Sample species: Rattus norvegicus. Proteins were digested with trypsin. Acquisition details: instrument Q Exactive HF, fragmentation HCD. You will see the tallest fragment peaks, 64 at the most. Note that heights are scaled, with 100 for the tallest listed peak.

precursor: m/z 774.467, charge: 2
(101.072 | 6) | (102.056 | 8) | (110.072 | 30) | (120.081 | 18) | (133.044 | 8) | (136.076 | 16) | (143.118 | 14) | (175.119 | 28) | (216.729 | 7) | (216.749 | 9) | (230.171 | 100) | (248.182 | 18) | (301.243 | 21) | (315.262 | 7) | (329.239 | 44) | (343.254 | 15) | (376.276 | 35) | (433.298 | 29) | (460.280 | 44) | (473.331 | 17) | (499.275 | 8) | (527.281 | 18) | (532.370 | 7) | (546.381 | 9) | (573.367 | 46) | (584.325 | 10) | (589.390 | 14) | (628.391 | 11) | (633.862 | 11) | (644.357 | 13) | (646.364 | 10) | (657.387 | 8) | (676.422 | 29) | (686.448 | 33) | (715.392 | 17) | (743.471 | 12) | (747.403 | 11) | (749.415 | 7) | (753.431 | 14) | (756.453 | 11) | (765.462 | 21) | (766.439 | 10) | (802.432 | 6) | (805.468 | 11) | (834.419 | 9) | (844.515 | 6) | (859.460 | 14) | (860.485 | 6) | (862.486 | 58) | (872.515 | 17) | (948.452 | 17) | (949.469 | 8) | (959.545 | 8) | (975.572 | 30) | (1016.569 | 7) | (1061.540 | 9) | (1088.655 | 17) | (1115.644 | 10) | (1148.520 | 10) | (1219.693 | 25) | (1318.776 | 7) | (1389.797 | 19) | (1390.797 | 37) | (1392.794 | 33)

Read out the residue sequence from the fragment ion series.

A neutral mass of 1546.919 Da follows from the precursor at m/z 774.467 with charge 2+.

For the y series, read from the C-terminus and start from water plus a proton (19.018):
y1 376.276: +357.258 = K(+229.16)
y2 433.298: +57.022 = G
y3 532.370: +99.072 = V
y4 589.390: +57.020 = G
y5 676.422: +87.032 = S
y6 805.468: +129.046 = E
y7 862.486: +57.018 = G
y8 975.572: +113.086 = L/I
y9 1088.655: +113.083 = L/I
y10 1219.693: +131.038 = M
From the last y ion to the whole peptide (MH+): 328.23 = V with the terminal +229.16

Here is the b series, read from the N-terminus and starting from a proton (1.007):
b1 329.239: +328.232 = V with the terminal +229.16
b2 460.280: +131.041 = M
b3 573.367: +113.087 = L/I
b4 686.448: +113.081 = L/I
b5 743.471: +57.023 = G
b6 872.515: +129.044 = E
b7 959.545: +87.030 = S
b8 1016.569: +57.024 = G
b9 1115.644: +99.075 = V
Remainder from the last b ion to MH+ minus water: 414.27 = possibly G + K(+229.16) (order not shown)

Result: [TMT6plex]-VMLLGESGVGK[TMT6plex], 1546.916 Da (calculated). The mass differences alone cannot distinguish L from I.

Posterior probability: 99%
Labelled peaks:
230.17	whole tag
862.49	y7
573.37	b3
460.28	b2
329.24	b1
376.28	y1
686.45	b4
975.57	y8
676.42	y5
433.30	y2
1219.69	y10
765.46	prec-H2O 2+
301.24	a1
1088.66	y9
872.52	b6
589.39	y4
743.47	b5
805.47	y6
1115.64	b9
959.55	b7
102.06	immonium E
1016.57	b8
532.37	y3
844.52	a6